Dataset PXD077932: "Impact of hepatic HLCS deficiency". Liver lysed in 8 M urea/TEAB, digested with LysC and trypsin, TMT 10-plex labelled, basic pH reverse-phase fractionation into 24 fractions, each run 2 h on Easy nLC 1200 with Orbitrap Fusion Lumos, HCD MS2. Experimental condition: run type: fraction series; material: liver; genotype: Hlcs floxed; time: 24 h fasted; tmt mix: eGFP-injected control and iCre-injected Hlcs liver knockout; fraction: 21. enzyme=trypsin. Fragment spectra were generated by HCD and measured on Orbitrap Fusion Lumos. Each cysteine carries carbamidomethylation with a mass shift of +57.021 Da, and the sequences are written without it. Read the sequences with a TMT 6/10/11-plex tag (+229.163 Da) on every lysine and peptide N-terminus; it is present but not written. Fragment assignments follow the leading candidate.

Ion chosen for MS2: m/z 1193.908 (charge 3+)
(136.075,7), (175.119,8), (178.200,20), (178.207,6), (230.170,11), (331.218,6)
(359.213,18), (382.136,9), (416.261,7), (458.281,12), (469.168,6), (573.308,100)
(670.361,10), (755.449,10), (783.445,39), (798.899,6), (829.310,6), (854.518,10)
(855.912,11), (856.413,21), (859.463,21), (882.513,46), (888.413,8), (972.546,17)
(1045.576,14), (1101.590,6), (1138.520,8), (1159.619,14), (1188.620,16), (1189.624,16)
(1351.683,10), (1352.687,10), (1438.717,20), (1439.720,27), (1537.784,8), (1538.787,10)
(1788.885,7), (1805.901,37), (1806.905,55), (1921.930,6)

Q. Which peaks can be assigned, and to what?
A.
y_1 +R	175.12
y_3 +QI	416.26
y_8	859.46
y_9 +I	972.55
y_10 +E	1101.59
y_11 +S	1188.62
y_12 +Y	1351.68
y_13 +S	1438.72
y_14 +V	1537.78
y_17 +PGN	1805.90
b_1 +E	359.21
b_2 +V	458.28
b_3 +D	573.31
b_4 +P	670.36
b_5 +L	783.45
b_6 +V	882.51
b_7 +Y	1045.58
b_8 +N	1159.62
y_17-NH3	1788.89
a_1	331.22
a_5	755.45
a_6	854.52
HED internal	382.14
SHED internal	469.17
imm Y	136.08
cleaved tag	230.17
y_11 isotope	1189.62
y_12 isotope	1352.69
y_13 isotope	1439.72
y_14 isotope	1538.79
y_17 isotope	1806.91

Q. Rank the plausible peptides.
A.
  EVDPLVYNM[Oxidation]SHEDPGNVSYSEIGGLSEQIR: 0.99

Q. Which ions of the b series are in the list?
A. b1, b2, b3, b4, b5, b6, b7 and b8.

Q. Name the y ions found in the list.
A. y1, y3, y8, y9, y10, y11, y12, y13, y14 and y17.

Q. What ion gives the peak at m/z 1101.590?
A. It is y_10 at m/z 1101.590: the last 10 residues (EIGGLSEQIR), charge 1+.